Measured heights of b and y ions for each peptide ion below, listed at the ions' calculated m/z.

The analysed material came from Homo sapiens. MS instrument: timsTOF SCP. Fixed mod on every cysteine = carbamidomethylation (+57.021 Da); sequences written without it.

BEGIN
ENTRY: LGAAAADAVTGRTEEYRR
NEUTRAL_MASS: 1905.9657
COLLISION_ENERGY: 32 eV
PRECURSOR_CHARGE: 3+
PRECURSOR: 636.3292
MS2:
• (762.3817, 100) y13 2+
• (633.8311, 83) y10 2+
• (584.2969, 79) y9 2+
• (726.8632, 77) y12 2+
• (797.9003, 71) y14 2+
• (669.3497, 52) y11 2+
• (494.2834, 49) y3
• (897.4481, 46) y17 2+
• (312.1666, 46) y4 2+
• (313.1870, 41) b4
• (898.4629, 41) b11
• (866.9343, 40) b17 2+
• (641.3253, 37) b8
• (455.2613, 33) b6
• (242.1499, 28) b3
• (384.2242, 27) b5
• (833.4188, 27) y15 2+
• (853.4163, 23) y6
END

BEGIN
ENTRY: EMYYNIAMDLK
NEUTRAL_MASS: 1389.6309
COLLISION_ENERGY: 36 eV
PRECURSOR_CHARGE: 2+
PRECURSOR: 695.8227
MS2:
• (261.0904, 100) b2
• (506.2643, 95) y4
• (577.3014, 92) y5
• (814.3440, 71) b6
• (375.2238, 61) y3
• (424.1537, 60) b3
• (690.3855, 56) y6
• (967.4918, 55) y8
• (885.3811, 53) b7
• (1130.5551, 49) y9
• (260.1969, 45) y2
• (804.4284, 30) y7
• (701.2599, 21) b5
END

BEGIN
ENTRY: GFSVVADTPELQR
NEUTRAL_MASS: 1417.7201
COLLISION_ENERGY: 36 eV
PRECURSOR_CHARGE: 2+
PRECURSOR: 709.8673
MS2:
• (929.4687, 100) y8
• (1028.5371, 80) y9
• (858.4316, 59) y7
• (642.3569, 56) y5
• (743.4046, 43) y6
• (391.1976, 26) b4
• (292.1292, 25) b3
• (490.2660, 22) b5
• (561.3031, 18) b6
• (416.2616, 14) y3
• (205.0972, 11) b2
• (676.3301, 9) b7
• (777.3777, 8) b8
• (303.1775, 8) y2
• (874.4305, 8) b9
• (545.3042, 7) y4
• (1116.5571, 6) b11
• (1003.4731, 5) b10
• (1127.6055, 5) y10
• (1244.6157, 4) b12
• (1214.6376, 4) y11
END

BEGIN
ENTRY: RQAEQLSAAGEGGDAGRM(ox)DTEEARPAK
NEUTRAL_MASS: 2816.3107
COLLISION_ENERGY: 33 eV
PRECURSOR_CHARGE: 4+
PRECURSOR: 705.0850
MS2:
• (810.3757, 100) y15 2+
• (478.2514, 94) b9 2+
• (363.6983, 83) b6 2+
• (442.7329, 81) b8 2+
• (781.8650, 78) y14 2+
• (1046.4717, 75) y21 2+
• (307.1562, 73) b5 2+
• (800.4261, 69) y7
• (838.8865, 69) y16 2+
• (903.4078, 69) y17 2+
• (407.2143, 68) b7 2+
• (901.4160, 67) b18 2+
• (451.2405, 66) y8 2+
• (884.4584, 61) b8
• (931.9185, 60) y18 2+
• (485.2467, 56) b4
• (356.2041, 51) b3
• (613.3052, 46) b5
• (726.3893, 43) b6
• (955.4955, 40) b9
• (1141.5596, 35) b11
• (901.4738, 25) y8
• (813.4213, 23) b7
END

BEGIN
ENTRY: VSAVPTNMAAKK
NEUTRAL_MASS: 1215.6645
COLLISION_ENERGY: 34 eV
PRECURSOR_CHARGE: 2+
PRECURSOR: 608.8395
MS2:
• (258.1448, 100) b3
• (860.4658, 89) y8
• (357.2133, 77) b4
• (1030.5714, 77) y10
• (763.4131, 56) y7
• (346.2449, 50) y3
• (548.3225, 45) y5
• (959.5342, 42) y9
• (662.3654, 38) y6
• (1117.6034, 23) y11
END

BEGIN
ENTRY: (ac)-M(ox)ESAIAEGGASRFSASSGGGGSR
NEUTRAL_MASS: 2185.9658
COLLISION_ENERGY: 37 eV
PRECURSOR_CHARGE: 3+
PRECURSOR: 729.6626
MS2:
• (891.4299, 100) y20 2+
• (855.9113, 74) y19 2+
• (699.3295, 69) y16 2+
• (999.4672, 66) y22 2+
• (477.1650, 65) b4
• (934.9459, 60) y21 2+
• (590.2490, 59) b5
• (670.8187, 57) y15 2+
• (490.2368, 53) y6
• (799.3693, 51) y18 2+
• (822.3701, 36) y10
• (763.8508, 22) y17 2+
• (319.0958, 20) b2
END

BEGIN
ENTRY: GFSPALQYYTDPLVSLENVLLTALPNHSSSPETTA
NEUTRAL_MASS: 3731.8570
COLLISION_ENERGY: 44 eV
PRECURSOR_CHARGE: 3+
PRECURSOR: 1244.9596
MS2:
• (605.2777, 100) y6
• (864.4250, 82) b8
• (292.1292, 81) b3
• (1240.5804, 67) y12
• (701.3617, 62) b7
• (518.2457, 56) y5
• (1311.6176, 55) y13
• (1127.4963, 37) y11
• (1128.5360, 12) b10
• (1030.4436, 10) y10
END

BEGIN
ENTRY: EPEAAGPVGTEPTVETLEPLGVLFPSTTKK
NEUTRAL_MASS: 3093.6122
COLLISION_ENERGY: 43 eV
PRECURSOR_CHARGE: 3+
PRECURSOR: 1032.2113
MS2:
• (808.4564, 100) y7
• (1172.6360, 86) y22 2+
• (555.2409, 80) b6
• (661.3879, 75) y6
• (1144.1252, 74) y21 2+
• (1334.7258, 67) y26 2+
• (356.1452, 55) b3
• (1287.7671, 53) y12
• (1077.6302, 46) y10
• (880.4957, 45) y16 2+
• (427.1823, 37) b4
• (498.2195, 29) b5
END

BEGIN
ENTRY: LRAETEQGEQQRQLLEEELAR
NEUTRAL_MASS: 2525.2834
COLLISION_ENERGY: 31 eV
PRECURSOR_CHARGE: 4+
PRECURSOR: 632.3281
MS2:
• (777.8846, 100) b13 2+
• (488.2827, 99) y4
• (571.3198, 94) b5
• (617.3253, 87) y5
• (443.2249, 87) b8 2+
• (834.4266, 75) b14 2+
• (359.2401, 72) y3
• (507.7462, 66) b9 2+
• (270.1924, 65) b2
• (756.9101, 62) y12 2+
• (700.3624, 61) b6
• (414.7141, 60) b7 2+
• (849.9421, 57) y14 2+
• (350.6848, 52) b6 2+
• (470.2722, 50) b4
• (571.7755, 50) b10 2+
• (955.4899, 49) b16 2+
• (246.1561, 46) y2
• (913.9714, 46) y15 2+
• (692.8808, 45) y11 2+
• (713.8553, 45) b12 2+
• (1084.5326, 44) b18 2+
• (628.8515, 41) y10 2+
• (746.3679, 39) y6
• (859.4520, 39) y7
• (821.4314, 38) y13 2+
• (890.9686, 34) b15 2+
• (828.4210, 30) b7
• (885.4424, 24) b8
• (972.5360, 17) y8
• (1014.4850, 10) b9
• (978.4927, 10) y16 2+
END

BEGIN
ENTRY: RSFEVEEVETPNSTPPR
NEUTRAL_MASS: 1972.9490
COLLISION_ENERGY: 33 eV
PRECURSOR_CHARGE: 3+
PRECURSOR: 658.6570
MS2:
• (384.7036, 100) y7 2+
• (768.3999, 92) y7
• (520.2514, 88) b4
• (435.2274, 62) y8 2+
• (439.2061, 55) b7 2+
• (557.3042, 54) y5
• (391.2088, 51) b3
• (603.7855, 50) b10 2+
• (272.1717, 50) y2
• (369.2245, 47) y3
• (748.3624, 46) b6
• (865.9152, 46) y15 2+
• (1206.5637, 45) b10
• (998.4902, 43) y9
• (877.4050, 43) b7
• (1105.5160, 42) b9
• (488.7404, 40) b8 2+
• (553.2617, 39) b9 2+
• (470.2722, 36) y4
• (869.4476, 33) y8
• (619.3198, 32) b5
• (671.3471, 26) y6
• (900.4260, 22) b16 2+
• (678.3255, 17) y12 2+
• (976.4734, 16) b8
• (1097.5586, 8) y10
END

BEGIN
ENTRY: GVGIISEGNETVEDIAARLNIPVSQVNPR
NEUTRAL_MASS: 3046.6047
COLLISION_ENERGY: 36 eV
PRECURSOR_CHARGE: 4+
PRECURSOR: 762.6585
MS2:
• (448.7511, 100) y8 2+
• (896.4948, 94) y8
• (700.3737, 90) y6
• (732.4257, 73) y13 2+
• (767.9443, 66) y14 2+
• (613.3416, 56) y5
• (327.2027, 54) b4
• (485.2831, 54) y4
• (996.0552, 49) y18 2+
• (1057.5160, 21) b11
END

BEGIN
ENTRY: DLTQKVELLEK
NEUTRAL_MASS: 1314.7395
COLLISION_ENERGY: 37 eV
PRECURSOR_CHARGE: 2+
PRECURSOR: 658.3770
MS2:
• (458.2245, 100) b4
• (389.2395, 91) y3
• (730.4345, 88) y6
• (502.3235, 79) y4
• (330.1660, 70) b3
• (631.3661, 68) y5
• (1087.6357, 68) y9
• (685.3879, 55) b6
• (986.5881, 55) y8
• (586.3195, 54) b5
• (229.1183, 51) b2
• (858.5295, 40) y7
• (814.4305, 24) b7
END

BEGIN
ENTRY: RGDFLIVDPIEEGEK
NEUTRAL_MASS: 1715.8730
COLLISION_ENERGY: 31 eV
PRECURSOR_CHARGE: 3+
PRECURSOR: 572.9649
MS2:
• (589.3093, 100) b5
• (702.3933, 79) b6
• (476.2252, 74) b4
• (401.2031, 74) y7 2+
• (462.2195, 48) y4
• (916.4887, 45) b8
• (801.3989, 44) y7
• (591.2620, 27) y5
• (704.3461, 25) y6
• (329.1568, 20) b3
• (628.3377, 20) b11 2+
• (458.7166, 19) y8 2+
• (1015.4942, 17) y9
• (333.1768, 17) y3
• (276.1554, 14) y2
• (916.4258, 13) y8
• (801.4617, 11) b7
END

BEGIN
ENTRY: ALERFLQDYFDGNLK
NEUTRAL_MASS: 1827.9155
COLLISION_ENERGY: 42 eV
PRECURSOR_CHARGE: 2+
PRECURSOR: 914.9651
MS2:
• (431.2613, 100) y4
• (858.4832, 49) b7
• (470.2722, 38) b4
• (856.4199, 38) y7
• (546.2882, 34) y5
• (973.5101, 31) b8
• (730.4246, 30) b6
• (1398.6688, 26) b11
END